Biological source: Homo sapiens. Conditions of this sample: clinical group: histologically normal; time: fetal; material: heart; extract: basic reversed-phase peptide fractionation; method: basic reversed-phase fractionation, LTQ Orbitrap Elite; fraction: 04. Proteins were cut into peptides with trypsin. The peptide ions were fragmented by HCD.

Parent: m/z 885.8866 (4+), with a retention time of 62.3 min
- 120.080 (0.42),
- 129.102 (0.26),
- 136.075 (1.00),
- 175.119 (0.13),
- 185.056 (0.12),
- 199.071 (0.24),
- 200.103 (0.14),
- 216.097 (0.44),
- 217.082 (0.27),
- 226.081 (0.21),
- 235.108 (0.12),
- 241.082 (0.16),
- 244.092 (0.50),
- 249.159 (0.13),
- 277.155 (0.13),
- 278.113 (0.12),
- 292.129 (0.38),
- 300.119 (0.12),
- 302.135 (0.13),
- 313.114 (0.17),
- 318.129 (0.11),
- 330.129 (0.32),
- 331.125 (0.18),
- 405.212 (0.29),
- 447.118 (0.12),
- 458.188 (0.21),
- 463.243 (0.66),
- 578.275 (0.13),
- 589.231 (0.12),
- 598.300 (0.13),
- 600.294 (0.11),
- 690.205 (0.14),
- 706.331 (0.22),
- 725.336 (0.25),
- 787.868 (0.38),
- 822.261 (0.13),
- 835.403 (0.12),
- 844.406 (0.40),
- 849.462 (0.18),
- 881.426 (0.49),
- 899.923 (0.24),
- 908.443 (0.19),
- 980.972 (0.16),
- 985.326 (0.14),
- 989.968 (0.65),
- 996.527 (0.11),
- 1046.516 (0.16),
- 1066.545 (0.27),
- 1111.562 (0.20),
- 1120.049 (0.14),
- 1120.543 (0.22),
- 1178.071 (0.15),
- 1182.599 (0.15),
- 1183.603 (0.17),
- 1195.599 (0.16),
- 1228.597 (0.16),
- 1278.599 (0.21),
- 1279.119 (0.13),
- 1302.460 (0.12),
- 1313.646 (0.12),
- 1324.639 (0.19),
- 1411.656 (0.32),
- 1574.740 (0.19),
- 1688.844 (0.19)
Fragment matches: 463.243 y3 +C[Carbamidomethyl]RK, 578.275 y4 +D, 725.336 y5 +F, 881.426 y7 +GV, 1066.545 y9 +GK, 1195.599 y10 +E, 598.300 y10^2, 1324.639 y11 +E, 1411.656 y12 +S, 706.331 y12^2, 1574.740 y13 +Y, 787.868 y13^2, 844.406 y14^2 +L, 908.443 y15^2 +Q, 989.968 y16^2 +Y, 1046.516 y17^2 +I, 1120.049 y18^2 +F, 1278.599 y21^2 +TTD, 244.092 b2 +NE, 331.125 b3 +S, 822.261 b7, 985.326 b8 +Y, 1302.460 b11 +TTD, 129.102 y1-H2O, 835.403 y14-H2O^2, 899.923 y15-NH3^2, 980.972 y16-H2O^2, 226.081 b2-H2O, 313.114 b3-H2O, 690.205 b6-NH3, 216.097 a2, 199.071 internal ES-H2O, 217.082 internal ES, 249.159 internal IY-CO, 277.155 internal IY, 292.129 internal YQ, 300.119 internal TTD-H2O, 318.129 internal TTD, 405.212 internal IYQ, 120.080 immonium F, 136.075 immonium Y, 1120.543 y18^2 13C
Shortlist: {"NESC[Carbamidomethyl]SEN[Deamidated]YTTDFIYQLYSEEGKGVFDC[Carbamidomethyl]RK": "98%"}
Formula: C152H222N38O56S2
Calculated mass: 3539.5133 Da
Intensity explained: 77%
Source protein: ATP-dependent 6-phosphofructokinase, platelet type (PFKP, Q01813)
Taxon: Homo sapiens
Observed mass: 3539.517 Da
Order not shown by the fragments: N1-E2, C4-N7, T9-D11, G21-K22, G23-V24, C27-K29